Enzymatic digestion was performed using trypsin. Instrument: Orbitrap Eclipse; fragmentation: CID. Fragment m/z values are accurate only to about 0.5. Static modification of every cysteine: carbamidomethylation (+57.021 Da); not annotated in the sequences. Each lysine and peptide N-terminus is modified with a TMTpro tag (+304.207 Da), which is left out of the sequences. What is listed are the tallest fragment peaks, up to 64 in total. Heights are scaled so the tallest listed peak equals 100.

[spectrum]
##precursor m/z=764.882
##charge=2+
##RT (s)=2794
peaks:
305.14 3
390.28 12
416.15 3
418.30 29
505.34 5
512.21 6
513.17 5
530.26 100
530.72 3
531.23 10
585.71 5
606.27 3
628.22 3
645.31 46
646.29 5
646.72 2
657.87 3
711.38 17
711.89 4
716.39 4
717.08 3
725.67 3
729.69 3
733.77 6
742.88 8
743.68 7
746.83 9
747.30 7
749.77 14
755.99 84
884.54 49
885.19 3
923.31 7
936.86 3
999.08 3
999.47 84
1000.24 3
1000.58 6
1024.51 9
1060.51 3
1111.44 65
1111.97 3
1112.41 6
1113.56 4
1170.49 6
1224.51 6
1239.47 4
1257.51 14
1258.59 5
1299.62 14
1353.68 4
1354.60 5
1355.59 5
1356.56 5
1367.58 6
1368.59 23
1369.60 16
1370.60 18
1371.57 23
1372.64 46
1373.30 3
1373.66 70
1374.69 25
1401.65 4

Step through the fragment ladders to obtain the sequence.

Precursor (2+) at m/z 764.882: neutral mass 1527.749 Da.

y series, C-terminal end first, starting from the mass of water plus a proton (19.018):
y(n) 416.15: +397.13 = residues not identified by this step
y(n) 530.26: +114.11 = N
y(n) 645.31: +115.05 = D
y(n) 923.31: +278.00 = a gap (could be D + Y, or F + M, or M + M(+15.99), in either order)
y(n) 1024.51: +101.20 = T
y(n) 1111.44: +86.93 = S
Last y -> MH+ (whole peptide): 417.32 = L/I with the terminal +304.21

From the N-terminus, the b series, with one proton (1.007) as its origin:
b1 418.30: +417.29 = L/I with the terminal +304.21
b2 505.34: +87.04 = S
b3 606.27: +100.93 = T
b5 884.54: +278.27 = a gap (could be D + Y, or F + M, or M + M(+15.99), in either order)
b6 999.47: +114.93 = D
b7 1113.56: +114.09 = N
b8 1170.49: +56.93 = G
b9 1257.51: +87.02 = S
b10 1354.60: +97.09 = P
Step from the last b ion to MH+ less water: 156.15 = R

Combined: LST[gap 278.27]DNGSPR. These steps give only the mass of each gap. Any L could be I.

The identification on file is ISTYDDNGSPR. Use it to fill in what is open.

278.27: YD, 278.090 by calculation
Its calculated mass is 1527.749 Da, and the precursor gives 1527.749.

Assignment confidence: very high
Assignments:
  390.28 a1
  416.15 y4
  418.30 b1
  505.34 b2
  512.21 y5-H2O
  530.26 y5
  606.27 b3
  628.22 y6-NH3
  645.31 y6
  646.29 y6 iso1
  755.99 precursor-H2O²⁺
  884.54 b5
  923.31 y8
  999.47 b6
  1024.51 y9
  1111.44 y10
  1113.56 b7
  1170.49 b8
  1257.51 b9
  1258.59 b9 iso1
  1354.60 b10
  1355.59 b10 iso1